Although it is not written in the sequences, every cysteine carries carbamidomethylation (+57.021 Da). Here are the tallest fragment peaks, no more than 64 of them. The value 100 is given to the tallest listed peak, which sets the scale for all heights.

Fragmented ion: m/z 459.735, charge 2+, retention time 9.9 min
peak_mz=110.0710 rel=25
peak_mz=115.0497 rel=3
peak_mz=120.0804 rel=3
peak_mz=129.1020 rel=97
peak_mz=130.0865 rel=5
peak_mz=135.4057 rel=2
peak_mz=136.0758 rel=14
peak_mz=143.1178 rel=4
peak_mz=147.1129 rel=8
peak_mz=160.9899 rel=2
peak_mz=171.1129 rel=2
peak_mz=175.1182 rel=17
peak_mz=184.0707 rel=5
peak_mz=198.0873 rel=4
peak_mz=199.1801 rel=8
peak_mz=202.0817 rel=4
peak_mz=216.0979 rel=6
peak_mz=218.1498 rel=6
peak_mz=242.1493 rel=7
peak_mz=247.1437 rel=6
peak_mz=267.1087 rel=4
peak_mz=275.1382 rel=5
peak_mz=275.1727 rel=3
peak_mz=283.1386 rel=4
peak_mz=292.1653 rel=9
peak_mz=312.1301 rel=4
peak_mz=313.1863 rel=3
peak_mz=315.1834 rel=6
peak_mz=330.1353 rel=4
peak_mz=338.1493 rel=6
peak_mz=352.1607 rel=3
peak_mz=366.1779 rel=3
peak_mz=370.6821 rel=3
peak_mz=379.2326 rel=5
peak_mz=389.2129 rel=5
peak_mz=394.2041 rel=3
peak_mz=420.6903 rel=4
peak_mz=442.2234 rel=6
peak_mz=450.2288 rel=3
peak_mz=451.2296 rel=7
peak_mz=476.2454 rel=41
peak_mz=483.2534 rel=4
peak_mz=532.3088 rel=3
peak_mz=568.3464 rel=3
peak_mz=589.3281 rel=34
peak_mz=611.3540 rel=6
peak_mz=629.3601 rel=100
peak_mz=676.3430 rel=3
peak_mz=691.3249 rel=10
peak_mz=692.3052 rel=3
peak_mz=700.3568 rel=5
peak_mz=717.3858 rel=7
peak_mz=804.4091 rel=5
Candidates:
#1 GGSQLSVDR [near certain]
Modified residues: none
Chemical formula: C36H63N13O15
Monoisotopic mass: 917.4567 Da
Intensity explained: 23%
Bonds covered: 6 of 8
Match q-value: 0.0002
Protein match: Peroxidasin homolog (PXDN, Q92626)
Location: 469-477
Species: Homo sapiens
Interpreted peaks: b2 at 115.0497, y1 at 175.1182, b3-H2O at 184.0707, b3 at 202.0817, b4-H2O at 312.1301, b4 at 330.1353, y3 at 389.2129, y4 at 476.2454, y5 at 589.3281, y6-NH3 at 700.3568, y6 at 717.3858

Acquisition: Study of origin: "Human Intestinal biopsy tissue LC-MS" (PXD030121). Organism: Homo sapiens. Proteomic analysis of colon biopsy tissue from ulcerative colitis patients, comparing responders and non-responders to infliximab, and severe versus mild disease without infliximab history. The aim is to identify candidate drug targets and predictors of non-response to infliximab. Biopsy ground in liquid nitrogen, TCA/acetone precipitation, urea solubilisation, reduction/alkylation, trypsin digestion; EASY-nLC 1200 nanoflow LC, Orbitrap Exploris 480, label-free. The sample: material: colon biopsy tissue; clinical group: severe ulcerative colitis; treatment: none (no infliximab history). Proteolysis was carried out with trypsin. Fragmentation was carried out by HCD, with Orbitrap Exploris 480 as the instrument.